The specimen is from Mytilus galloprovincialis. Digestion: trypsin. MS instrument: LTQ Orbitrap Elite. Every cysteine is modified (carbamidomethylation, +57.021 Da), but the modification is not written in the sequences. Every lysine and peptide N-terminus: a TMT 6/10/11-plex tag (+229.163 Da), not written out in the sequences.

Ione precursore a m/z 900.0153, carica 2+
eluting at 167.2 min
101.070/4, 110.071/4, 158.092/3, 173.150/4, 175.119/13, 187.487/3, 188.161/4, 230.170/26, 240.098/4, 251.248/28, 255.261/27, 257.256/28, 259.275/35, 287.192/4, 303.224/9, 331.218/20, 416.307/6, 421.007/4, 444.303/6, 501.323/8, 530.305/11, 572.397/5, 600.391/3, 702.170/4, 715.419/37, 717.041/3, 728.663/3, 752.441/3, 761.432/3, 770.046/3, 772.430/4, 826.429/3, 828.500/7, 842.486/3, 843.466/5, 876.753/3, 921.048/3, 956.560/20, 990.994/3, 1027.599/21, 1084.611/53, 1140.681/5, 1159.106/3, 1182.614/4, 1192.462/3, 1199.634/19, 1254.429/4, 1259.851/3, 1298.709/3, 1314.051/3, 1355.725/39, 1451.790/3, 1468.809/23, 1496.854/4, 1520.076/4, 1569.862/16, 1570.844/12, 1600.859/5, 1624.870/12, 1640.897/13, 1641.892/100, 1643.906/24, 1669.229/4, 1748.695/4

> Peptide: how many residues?
Length: 14 residues.

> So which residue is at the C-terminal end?
Arginine, written R.

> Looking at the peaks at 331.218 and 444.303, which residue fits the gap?
With a residue mass of 113.084, leucine or isoleucine (L/I) matches the gap of 113.085.

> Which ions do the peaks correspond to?
y1 +R (175.119), y4 +QQV (530.305), y6 +IE (772.430), y7 +A (843.466), y9 +LQ (1084.611), y10 +D (1199.634), y11 +V (1298.709), y12 +G (1355.725), y13 +I (1468.809), b1 +T (331.218), b2 +I (444.303), b3 +G (501.323), b4 +V (600.391), b5 +D (715.419), b6 +L (828.500), b7 +Q (956.560), b8 +A (1027.599), b9 +I (1140.681), y1-NH3 (158.092), y10-NH3 (1182.614), y13-NH3 (1451.790), a1 (303.224), a2 (416.307), a4 (572.397), immonium Q (101.070), whole tag (230.170)

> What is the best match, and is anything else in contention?
TIGVDLQAIEQQVR, 99%

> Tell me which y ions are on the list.
y1, y4, y6, y7, y9, y10, y11, y12 and y13.

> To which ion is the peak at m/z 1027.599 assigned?
The peak at m/z 1027.599 belongs to b8, i.e. the first 8 residues (TIGVDLQA), charge 1+.